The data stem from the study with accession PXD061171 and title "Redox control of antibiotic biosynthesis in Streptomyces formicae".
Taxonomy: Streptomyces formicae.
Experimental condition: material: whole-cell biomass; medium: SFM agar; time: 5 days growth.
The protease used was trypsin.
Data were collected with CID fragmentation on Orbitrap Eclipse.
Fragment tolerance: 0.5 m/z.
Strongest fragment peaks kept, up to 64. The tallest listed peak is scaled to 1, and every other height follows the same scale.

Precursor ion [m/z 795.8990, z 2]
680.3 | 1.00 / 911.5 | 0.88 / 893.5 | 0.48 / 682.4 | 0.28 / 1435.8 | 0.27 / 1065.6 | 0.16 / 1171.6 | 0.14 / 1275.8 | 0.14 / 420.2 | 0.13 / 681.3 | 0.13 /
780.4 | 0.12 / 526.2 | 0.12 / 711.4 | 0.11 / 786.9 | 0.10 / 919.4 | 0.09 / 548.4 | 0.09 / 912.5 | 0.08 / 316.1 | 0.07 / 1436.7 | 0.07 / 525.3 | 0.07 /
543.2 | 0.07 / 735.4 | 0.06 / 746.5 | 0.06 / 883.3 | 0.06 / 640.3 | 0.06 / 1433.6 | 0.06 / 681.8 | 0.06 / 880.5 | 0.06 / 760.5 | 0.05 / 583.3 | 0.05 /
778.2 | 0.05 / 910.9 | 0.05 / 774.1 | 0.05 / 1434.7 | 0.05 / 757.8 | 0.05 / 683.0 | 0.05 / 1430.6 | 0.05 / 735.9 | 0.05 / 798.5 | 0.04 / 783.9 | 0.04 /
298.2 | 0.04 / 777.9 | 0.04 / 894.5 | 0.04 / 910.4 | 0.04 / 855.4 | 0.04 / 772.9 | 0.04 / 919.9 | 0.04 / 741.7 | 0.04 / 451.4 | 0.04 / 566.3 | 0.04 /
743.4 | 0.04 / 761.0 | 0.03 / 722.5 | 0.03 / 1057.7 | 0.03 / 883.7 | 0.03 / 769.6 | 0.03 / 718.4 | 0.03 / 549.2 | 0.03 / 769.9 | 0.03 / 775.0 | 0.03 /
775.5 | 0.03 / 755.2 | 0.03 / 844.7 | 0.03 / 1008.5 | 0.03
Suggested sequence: [TMTpro]-DGYASLPGPLC[Carbamidomethyl]H
Estimated confidence: 0.99
Could also be: -
Modified residues: a TMTpro tag on the N-terminus and carbamidomethylation on C11
Calculated mass: 1589.7833 Da
Share of listed intensity explained: 67%
Bonds covered: 9 of 11
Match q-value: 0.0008
Cleavage: one end was not made by the enzyme
Order not fixed by the main ion series: G2-Y3, P9-L10
Marked peaks:
  298.2 y_2-H2O
  316.1 y_2
  420.2 b_1
  526.2 y_4
  583.3 y_5
  640.3 b_3
  680.3 y_6
  681.3 y_6 isotope
  711.4 b_4
  780.4 b_5-H2O
  786.9 precursor-H2O++
  798.5 b_5
  880.5 y_8
  893.5 b_6-H2O
  894.5 b_6-H2O isotope
  911.5 b_6
  912.5 b_6 isotope
  1008.5 b_7
  1065.6 b_8
  1171.6 y_11
  1275.8 b_10
  1435.8 b_11
  1436.7 b_11 isotope